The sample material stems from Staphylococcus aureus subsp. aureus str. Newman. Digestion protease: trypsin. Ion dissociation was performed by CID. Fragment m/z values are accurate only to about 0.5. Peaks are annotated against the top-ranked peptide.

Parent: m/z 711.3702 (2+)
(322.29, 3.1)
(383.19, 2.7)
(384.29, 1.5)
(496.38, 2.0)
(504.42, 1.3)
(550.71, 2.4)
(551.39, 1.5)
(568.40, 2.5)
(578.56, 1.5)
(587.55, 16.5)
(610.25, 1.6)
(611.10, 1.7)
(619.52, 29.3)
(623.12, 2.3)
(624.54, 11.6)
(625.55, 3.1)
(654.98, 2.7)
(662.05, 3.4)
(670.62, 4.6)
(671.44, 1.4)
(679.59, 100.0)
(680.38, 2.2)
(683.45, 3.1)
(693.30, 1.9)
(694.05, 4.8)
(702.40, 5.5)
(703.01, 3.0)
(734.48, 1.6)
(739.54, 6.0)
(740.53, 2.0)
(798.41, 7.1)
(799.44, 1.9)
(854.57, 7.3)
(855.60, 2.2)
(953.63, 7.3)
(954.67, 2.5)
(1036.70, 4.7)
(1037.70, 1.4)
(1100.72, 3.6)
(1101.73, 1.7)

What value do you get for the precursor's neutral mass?
Neutral mass: 1420.726 Da; formula: (m/z − 1.00728) × 2.

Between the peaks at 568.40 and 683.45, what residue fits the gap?
Delta = 115.05; match: aspartate (D) (residue mass 115.03).

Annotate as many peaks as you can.
619.52 [y(10)++], 624.54 [y(5)], 953.63 [y(8)], 854.57 [y(7)], 798.41 [b(7)], 739.54 [y(6)], 702.40 [p-H2O++], 1100.72 [y(9)], 625.55 [y(5) isotope], 322.29 [b(3)], 683.45 [b(6)], 654.98 [y(11)++], 383.19 [y(3)], 568.40 [b(5)], 954.67 [y(8) isotope], 855.60 [y(7) isotope], 740.53 [y(6) isotope], 496.38 [y(4)], 799.44 [b(7) isotope], 1101.73 [y(9) isotope]

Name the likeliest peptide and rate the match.
LAHM[Oxidation]VDDKLHAR
Match probability: 99%

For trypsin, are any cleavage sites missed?
1 left uncut: after K8.

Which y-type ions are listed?
y3, y4, y5, y6, y7, y8, y9, y10 and y11.